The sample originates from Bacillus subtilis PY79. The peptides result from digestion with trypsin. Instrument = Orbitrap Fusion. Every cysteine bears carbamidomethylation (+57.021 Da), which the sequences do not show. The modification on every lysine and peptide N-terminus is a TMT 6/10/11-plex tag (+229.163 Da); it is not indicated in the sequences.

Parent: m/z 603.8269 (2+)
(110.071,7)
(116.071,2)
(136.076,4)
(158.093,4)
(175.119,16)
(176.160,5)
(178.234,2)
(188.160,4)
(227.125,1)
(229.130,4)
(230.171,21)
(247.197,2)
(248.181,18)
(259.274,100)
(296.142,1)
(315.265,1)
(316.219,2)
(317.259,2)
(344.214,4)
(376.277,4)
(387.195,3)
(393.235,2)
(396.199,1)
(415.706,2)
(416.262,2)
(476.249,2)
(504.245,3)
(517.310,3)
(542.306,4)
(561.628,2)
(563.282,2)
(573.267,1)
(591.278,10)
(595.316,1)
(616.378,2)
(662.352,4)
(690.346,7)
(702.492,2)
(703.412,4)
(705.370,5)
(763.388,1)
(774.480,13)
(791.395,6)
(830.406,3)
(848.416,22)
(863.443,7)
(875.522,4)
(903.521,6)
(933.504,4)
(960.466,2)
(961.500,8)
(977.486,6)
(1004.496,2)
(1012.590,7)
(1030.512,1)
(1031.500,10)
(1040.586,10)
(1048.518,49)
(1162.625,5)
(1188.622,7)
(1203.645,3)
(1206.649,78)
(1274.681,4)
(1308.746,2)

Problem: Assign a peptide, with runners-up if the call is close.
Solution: NCSVTGLAR (0.99)

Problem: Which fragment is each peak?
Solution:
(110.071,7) [?]
(116.071,2) [?]
(136.076,4) [?]
(158.093,4) [y1-NH3]
(175.119,16) [y1]
(176.160,5) [?]
(178.234,2) [?]
(188.160,4) [?]
(227.125,1) [?]
(229.130,4) [y2-NH3]
(230.171,21) [cleaved tag]
(247.197,2) [?]
(248.181,18) [?]
(259.274,100) [?]
(296.142,1) [?]
(315.265,1) [?]
(316.219,2) [a1]
(317.259,2) [?]
(344.214,4) [b1]
(376.277,4) [?]
(387.195,3) [?]
(393.235,2) [?]
(396.199,1) [?]
(415.706,2) [?]
(416.262,2) [y4]
(476.249,2) [a2]
(504.245,3) [b2]
(517.310,3) [y5]
(542.306,4) [?]
(561.628,2) [?]
(563.282,2) [a3]
(573.267,1) [b3-H2O]
(591.278,10) [b3]
(595.316,1) [parent-NH3 2+]
(616.378,2) [y6]
(662.352,4) [a4]
(690.346,7) [b4]
(702.492,2) [?]
(703.412,4) [y7]
(705.370,5) [?]
(763.388,1) [?]
(774.480,13) [?]
(791.395,6) [b5]
(830.406,3) [b6-H2O]
(848.416,22) [b6]
(863.443,7) [y8]
(875.522,4) [?]
(903.521,6) [?]
(933.504,4) [a7]
(960.466,2) [?]
(961.500,8) [b7]
(977.486,6) [?]
(1004.496,2) [?]
(1012.590,7) [?]
(1030.512,1) [?]
(1031.500,10) [?]
(1040.586,10) [?]
(1048.518,49) [?]
(1162.625,5) [?]
(1188.622,7) [?]
(1203.645,3) [?]
(1206.649,78) [parent]
(1274.681,4) [?]
(1308.746,2) [?]